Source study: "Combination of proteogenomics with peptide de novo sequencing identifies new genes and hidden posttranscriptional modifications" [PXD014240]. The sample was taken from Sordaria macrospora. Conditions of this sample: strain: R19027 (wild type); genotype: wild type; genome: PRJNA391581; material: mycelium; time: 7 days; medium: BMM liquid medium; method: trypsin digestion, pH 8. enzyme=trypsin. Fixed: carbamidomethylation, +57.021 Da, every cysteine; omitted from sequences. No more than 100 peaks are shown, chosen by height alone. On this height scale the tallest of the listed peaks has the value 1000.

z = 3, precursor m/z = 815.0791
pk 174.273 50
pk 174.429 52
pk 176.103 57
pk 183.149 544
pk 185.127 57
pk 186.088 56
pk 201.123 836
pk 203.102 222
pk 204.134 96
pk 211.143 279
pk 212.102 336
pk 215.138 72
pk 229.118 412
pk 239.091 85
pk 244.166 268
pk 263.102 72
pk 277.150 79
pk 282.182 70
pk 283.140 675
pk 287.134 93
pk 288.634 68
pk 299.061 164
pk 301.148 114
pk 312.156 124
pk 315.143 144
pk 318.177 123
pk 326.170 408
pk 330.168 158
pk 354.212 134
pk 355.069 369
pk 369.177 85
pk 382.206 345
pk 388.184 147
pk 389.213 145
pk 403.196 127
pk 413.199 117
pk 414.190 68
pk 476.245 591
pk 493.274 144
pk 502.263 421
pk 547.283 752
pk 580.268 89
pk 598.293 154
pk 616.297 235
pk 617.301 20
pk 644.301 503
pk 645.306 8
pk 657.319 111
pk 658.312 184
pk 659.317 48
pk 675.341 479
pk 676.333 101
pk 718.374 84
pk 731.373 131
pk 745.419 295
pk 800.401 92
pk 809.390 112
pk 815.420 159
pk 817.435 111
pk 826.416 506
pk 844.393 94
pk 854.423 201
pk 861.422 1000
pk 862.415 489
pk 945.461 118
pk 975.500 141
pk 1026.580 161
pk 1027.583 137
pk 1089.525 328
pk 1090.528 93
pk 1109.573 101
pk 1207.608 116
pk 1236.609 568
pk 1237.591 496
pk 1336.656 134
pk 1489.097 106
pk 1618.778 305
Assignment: DITTGQPIPNAVFDIWQASANGK (0.99)
PTMs: none
Chemical formula: C109H167N29O35
Calculated mass: 2442.2179 Da
Error: -1.0 ppm
Bond coverage: 13 of 22
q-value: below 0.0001
Source protein: Catechol dioxygenase (SMACR_00655, A0A8S8ZV27)
Protein positions: 146-168
Organism: Sordaria macrospora
Observed mass: 2442.215 Da
Order not fixed by the main ion series: D1-I2, T4-Q6, P7-I8, P9-V12, D14-I15, G22-K23
Marked peaks: 183.15 (int PI-CO), 186.09 (int GQ), 201.12 (a2), 203.10 (int TT), 204.13 (y2), 211.14 (int PI), 212.10 (int PN), 215.14 (int IT), 229.12 (b2), 263.10 (int FD), 283.14 (int GQP), 287.13 (int TGQ), 301.15 (y3-NH3), 312.16 (b3-H2O), 315.14 (int WQ), 318.18 (y3), 330.17 (b3), 382.21 (int PNAV), 388.18 (int TTGQ), 389.21 (y4), 413.20 (b4-H2O), 476.25 (y5), 493.27 (int PIPNA), 547.28 (y6), 616.30 (b6), 617.30 (b6 isotope), 644.30 (int PNAVFD), 645.31 (int PNAVFD isotope), 658.31 (y7-NH3), 659.32 (y7-NH3 isotope), 675.34 (y7), 800.40 (y15-H2O++), 826.42 (b8), 844.39 (y8-NH3), 861.42 (y8), 1089.53 (y10), 1090.53 (y10 isotope), 1236.61 (y11)